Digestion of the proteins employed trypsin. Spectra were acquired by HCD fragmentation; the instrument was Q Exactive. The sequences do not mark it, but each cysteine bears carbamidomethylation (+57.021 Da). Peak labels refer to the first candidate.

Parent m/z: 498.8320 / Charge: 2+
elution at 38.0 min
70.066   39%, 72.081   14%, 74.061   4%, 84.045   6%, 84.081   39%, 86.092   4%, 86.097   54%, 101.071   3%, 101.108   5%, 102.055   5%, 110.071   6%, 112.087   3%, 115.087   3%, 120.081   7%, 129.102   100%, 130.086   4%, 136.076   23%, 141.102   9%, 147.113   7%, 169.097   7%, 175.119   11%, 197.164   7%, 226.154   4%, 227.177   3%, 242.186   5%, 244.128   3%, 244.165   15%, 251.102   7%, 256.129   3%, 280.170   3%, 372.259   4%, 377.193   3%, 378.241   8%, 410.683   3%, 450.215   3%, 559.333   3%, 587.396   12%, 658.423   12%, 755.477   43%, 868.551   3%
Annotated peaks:
| m/z | ion |
|---|---|
| 175.119 | y(1) |
| 658.423 | y(6) |
| 755.477 | y(7) |
| 378.241 | y(7)^2 |
| 242.186 | b(2) |
| 101.108 | a(1) |
| 141.102 | internal PA-28 |
| 169.097 | internal PA |
| 227.177 | internal LL |
| 256.129 | internal PAS |
| 70.066 | immonium P |
| 72.081 | immonium V |
| 84.081 | immonium K-17 |
| 86.097 | immonium L/I |
| 112.087 | immonium R-17 |
ID: KLPASVLLR (0.99)
Modifications: none; Chemical formula: C46H85N13O11; Error: +0.3 ppm; Intensity explained: 51%; Bond coverage: 3 of 8; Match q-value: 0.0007